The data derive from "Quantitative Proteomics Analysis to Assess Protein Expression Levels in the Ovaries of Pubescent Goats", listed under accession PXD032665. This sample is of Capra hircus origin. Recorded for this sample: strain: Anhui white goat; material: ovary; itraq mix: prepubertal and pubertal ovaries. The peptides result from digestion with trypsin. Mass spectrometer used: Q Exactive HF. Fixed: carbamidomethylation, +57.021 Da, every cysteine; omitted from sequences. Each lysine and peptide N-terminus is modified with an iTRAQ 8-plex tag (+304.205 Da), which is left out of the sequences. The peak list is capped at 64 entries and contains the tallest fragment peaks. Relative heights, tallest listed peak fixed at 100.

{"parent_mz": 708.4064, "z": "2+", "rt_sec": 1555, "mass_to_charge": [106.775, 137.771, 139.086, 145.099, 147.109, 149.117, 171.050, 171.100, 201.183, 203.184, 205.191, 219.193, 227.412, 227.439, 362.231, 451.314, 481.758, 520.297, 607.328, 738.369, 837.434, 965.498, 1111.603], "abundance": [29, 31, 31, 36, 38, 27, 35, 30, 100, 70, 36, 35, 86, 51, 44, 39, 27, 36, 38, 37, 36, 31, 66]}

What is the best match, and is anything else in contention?
GSASMVQK (99%)

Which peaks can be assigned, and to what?
451.314: y1; 362.231: b1; 520.297: b3; 607.328: b4; 738.369: b5; 837.434: b6; 965.498: b7